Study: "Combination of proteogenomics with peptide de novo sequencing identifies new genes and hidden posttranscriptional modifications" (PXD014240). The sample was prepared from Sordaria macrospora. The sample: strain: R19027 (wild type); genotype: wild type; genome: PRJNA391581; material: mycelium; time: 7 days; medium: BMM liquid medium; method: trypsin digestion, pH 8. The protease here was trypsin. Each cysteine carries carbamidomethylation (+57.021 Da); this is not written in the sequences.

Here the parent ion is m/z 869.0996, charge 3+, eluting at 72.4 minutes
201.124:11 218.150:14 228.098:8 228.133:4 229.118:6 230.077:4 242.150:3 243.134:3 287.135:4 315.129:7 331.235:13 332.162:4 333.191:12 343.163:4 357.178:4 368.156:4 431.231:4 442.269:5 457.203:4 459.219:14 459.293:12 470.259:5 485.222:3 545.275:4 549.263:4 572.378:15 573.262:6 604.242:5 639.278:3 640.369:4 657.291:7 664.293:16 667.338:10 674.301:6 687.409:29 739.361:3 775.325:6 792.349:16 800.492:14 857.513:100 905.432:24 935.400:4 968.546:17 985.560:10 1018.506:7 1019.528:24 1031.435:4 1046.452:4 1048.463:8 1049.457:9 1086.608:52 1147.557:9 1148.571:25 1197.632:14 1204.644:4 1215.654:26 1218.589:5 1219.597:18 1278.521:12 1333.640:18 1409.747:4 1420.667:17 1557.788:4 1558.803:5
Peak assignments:
| m/z | ion |
|---|---|
| 201.12 | y2-NH3 |
| 218.15 | y2 |
| 228.10 | b3-H2O |
| 228.13 | internal NI |
| 229.12 | internal DL |
| 230.08 | internal ND |
| 242.15 | internal LQ |
| 243.13 | internal LE |
| 287.14 | internal TQG |
| 315.13 | b4-H2O |
| 331.24 | y3 |
| 343.16 | internal IND |
| 357.18 | internal DLQ |
| 442.27 | y4-NH3 |
| 457.20 | internal NIND |
| 459.29 | y4 |
| 470.26 | internal IDLQ |
| 572.38 | y5 |
| 657.29 | b8-NH3 |
| 674.30 | b8 |
| 687.41 | y6 |
| 800.49 | y7 |
| 857.51 | y8 |
| 935.40 | b10 |
| 968.55 | y9-NH3 |
| 985.56 | y9 |
| 1031.44 | b11-NH3 |
| 1048.46 | b11 |
| 1086.61 | y10 |
| 1197.63 | y11-H2O |
| 1215.65 | y11 |
| 1557.79 | y14 |
| 1558.80 | y14 M+1 |
Suggested sequence: ASSSANGVM(ox)NINDLETQGIDLQIAK [99%]
Monoisotopic mass: 2604.2701 Da | Mass error: +2.6 ppm | Share of listed intensity explained: 59% | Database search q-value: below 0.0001 | Protein: Uncharacterized protein (SMACR_00711, A0A8S8ZSX0) | Position in protein: 33-57 | Organism: Sordaria macrospora